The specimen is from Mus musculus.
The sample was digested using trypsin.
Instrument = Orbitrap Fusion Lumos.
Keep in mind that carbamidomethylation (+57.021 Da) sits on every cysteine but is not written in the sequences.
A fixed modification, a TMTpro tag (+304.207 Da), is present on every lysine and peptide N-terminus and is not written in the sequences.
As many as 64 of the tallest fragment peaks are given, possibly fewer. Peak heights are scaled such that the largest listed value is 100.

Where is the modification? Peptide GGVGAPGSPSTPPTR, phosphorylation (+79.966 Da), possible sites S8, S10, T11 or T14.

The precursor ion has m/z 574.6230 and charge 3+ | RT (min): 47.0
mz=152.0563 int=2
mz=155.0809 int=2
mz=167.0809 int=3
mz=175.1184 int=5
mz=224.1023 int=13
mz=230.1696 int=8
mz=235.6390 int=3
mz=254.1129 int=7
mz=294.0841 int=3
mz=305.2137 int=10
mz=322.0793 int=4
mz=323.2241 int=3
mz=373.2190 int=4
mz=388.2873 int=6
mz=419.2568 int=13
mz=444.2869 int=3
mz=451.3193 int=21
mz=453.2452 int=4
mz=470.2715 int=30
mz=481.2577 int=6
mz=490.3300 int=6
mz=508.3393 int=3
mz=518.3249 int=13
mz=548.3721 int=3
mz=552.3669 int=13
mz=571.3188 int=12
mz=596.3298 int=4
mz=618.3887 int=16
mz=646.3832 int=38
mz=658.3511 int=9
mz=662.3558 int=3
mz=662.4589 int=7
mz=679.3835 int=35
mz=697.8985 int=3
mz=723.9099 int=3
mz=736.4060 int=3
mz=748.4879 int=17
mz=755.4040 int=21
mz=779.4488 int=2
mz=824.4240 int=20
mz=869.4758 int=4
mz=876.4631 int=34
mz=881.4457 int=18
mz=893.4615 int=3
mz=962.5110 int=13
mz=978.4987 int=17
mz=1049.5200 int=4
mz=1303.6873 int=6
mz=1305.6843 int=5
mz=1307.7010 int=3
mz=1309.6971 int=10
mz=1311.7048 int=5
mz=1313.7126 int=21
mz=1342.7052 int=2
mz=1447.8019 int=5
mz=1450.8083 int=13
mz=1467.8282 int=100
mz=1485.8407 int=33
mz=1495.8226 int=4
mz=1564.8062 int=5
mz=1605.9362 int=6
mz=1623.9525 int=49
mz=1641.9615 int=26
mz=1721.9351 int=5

Placement on S8 fits y6 at 658.3511 and y7 at 755.4040; placement on S10 does not. Putting the modification on S8 matches y5 at 571.3188, y6 at 658.3511 and y7 at 755.4040; putting it on T11 does not. Ion evidence (y4 at 470.2715, y5 at 571.3188 and y7 at 755.4040) fits S8, not T14. site: S8 | peptide: GGVGAPGS(+79.97)PSTPPTR.

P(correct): 0.99
Peak annotations:
175.12	y1
235.64	y4^2
305.21	intact tag
322.08	int PGS(+79.97)
373.22	y3
419.26	b2
453.25	y4-17
470.27	y4
490.33	a3
518.32	b3
571.32	y5
618.39	a5
646.38	b5
658.35	y6
755.40	y7
824.42	y8-98
869.48	b8-98
881.45	y9-98
978.50	y10-98